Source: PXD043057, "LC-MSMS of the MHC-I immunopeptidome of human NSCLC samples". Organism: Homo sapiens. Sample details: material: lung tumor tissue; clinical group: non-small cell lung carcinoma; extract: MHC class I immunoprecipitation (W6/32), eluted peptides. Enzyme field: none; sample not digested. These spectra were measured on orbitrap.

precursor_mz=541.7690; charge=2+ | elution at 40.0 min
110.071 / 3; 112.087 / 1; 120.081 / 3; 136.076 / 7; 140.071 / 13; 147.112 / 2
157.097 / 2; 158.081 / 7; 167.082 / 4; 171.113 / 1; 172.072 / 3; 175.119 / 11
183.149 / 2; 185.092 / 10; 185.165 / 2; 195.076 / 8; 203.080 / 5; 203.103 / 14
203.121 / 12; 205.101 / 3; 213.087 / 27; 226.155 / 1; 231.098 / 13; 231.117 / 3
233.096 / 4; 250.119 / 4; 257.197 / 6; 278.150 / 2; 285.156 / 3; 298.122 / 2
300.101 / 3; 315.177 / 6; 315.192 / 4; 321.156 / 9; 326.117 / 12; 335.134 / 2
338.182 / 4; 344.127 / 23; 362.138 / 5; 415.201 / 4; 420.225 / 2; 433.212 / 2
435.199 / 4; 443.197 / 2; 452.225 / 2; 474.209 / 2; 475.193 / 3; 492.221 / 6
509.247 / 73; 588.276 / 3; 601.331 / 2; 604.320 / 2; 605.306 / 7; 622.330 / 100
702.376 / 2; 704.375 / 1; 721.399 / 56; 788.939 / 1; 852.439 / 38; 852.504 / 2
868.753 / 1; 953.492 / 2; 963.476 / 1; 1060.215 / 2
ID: ETMVIGNYR - 99%
PTMs: none
Monoisotopic mass: 1081.5226 Da
Mass error: +0.8 ppm
Backbone bonds with an ion: 8 of 8
Order not shown by the fragments: none
Fragment matches: 175.119 is y1; 338.182 is y2; 452.225 is y3; 509.247 is y4; 622.330 is y5; 721.399 is y6; 852.439 is y7; 953.492 is y8; 231.098 is b2; 362.138 is b3; 321.156 is y2-NH3; 435.199 is y3-NH3; 492.221 is y4-NH3; 605.306 is y5-NH3; 704.375 is y6-NH3; 213.087 is b2-H2O; 344.127 is b3-H2O; 443.197 is b4-H2O; 203.103 is a2; 171.113 is internal IG; 172.072 is internal GN; 203.121 is internal MV-CO; 205.101 is internal TM-CO; 231.117 is internal MV; 233.096 is internal TM; 285.156 is internal IGN; 335.134 is internal GNY; 112.087 is Imm-R-NH3; 136.076 is Imm-Y